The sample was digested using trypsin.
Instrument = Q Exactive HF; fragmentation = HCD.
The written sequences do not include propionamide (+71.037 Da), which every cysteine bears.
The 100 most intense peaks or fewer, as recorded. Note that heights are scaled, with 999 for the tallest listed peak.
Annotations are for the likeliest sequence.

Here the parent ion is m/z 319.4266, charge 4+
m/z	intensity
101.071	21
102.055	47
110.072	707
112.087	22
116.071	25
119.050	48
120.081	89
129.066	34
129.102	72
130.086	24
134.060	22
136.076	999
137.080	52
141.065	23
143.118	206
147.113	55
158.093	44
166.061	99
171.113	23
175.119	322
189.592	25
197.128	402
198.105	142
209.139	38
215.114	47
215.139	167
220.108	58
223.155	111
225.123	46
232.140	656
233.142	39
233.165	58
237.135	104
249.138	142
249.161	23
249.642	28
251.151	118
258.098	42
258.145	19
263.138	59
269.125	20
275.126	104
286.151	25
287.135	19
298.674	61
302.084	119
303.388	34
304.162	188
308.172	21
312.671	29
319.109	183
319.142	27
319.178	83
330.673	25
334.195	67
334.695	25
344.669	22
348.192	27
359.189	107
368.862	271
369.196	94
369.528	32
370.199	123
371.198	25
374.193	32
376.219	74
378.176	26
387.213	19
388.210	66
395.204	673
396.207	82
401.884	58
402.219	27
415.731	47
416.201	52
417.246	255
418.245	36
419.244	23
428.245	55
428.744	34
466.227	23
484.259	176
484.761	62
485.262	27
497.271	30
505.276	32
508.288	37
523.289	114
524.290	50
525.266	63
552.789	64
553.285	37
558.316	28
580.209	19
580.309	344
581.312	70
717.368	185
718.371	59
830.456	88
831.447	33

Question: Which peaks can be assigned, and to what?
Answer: y1 at 175.119; y2 at 304.162; y3 at 417.246; y4 at 580.309; y5 at 717.368; y5++ at 359.189; y6 at 830.456; y6++ at 415.731; y7++ at 484.259; y8++ at 552.789; y8+++ at 368.862; y9+++ at 401.884; b2 at 171.113; b3 at 308.172; b5 at 558.316; b6++ at 348.192; y1-NH3 at 158.093; y2-H2O at 286.151; y2-NH3 at 287.135; a2 at 143.118; int(VH-CO) at 209.139; int(HL-CO) at 223.155; int(VH) at 237.135; int(HL) at 251.151; int(HH) at 275.126; int(VHH) at 374.193; int(HHL) at 388.210; int(HHLH) at 525.266; E immonium at 102.055; H immonium at 110.072; R-NH3 immonium at 112.087; Y immonium at 136.076; Y immonium M+1 at 137.080; y8+++ M+1 at 369.196; y8+++ M+2 at 369.528; y9+++ M+1 at 402.219; y7++ M+1 at 484.761; y7++ M+2 at 485.262; y4 M+1 at 581.312; y5 M+1 at 718.371

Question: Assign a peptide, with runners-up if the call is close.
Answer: AVHHLHYIER, very strong

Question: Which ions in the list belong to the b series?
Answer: b2, b3, b5 and b6.

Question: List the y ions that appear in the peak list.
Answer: y1, y2, y3, y4, y5, y6, y7, y8 and y9.